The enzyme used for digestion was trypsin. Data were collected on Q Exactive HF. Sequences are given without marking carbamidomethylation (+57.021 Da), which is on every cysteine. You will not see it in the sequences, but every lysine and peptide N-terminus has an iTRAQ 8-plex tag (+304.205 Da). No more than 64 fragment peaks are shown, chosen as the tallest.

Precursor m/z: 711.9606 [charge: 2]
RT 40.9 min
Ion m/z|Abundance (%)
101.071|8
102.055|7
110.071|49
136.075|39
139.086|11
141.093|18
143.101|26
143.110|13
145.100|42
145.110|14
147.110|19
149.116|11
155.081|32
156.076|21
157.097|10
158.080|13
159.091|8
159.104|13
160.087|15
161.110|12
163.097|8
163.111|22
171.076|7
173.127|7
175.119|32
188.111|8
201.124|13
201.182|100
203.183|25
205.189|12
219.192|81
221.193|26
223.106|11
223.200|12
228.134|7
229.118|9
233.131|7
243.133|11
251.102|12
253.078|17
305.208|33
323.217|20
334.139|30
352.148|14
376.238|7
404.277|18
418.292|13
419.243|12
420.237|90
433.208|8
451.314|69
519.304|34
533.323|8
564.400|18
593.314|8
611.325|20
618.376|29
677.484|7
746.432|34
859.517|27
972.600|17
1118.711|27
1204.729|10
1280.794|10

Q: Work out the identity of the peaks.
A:
mz,ion
420.237,b1+
451.314,y1+
519.304,b2+
746.432,b4+
618.376,b3+
859.517,b5+
564.400,y2+
972.600,b6+
101.071,imm. Q
677.484,y3+

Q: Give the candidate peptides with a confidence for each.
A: DVVQLIK (confidence 98%)